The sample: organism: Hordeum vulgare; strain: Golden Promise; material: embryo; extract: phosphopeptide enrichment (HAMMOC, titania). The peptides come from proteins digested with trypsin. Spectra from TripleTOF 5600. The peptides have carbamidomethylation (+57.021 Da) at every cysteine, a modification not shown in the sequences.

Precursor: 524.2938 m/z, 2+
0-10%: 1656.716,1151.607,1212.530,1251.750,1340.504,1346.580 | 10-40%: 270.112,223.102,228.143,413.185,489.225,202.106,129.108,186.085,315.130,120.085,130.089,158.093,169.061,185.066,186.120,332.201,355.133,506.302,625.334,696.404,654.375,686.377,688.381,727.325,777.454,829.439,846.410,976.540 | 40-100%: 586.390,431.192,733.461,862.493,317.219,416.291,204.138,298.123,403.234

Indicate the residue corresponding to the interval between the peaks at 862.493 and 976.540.
The residue matching the gap of 114.047 is asparagine (N), residue mass 114.043.

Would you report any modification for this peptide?
Negative.

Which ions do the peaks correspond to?
a2	158.09
b2-17	169.06
b2	186.09
y2	204.14
b3	315.13
y3	317.22
y4	416.29
y6	586.39
y7	733.46
y8	862.49
y9	976.54

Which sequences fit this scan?
1. ANEFGIVLGK (confidence 0.99)

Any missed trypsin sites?
None were missed.

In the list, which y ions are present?
y2, y3, y4, y6, y7, y8 and y9.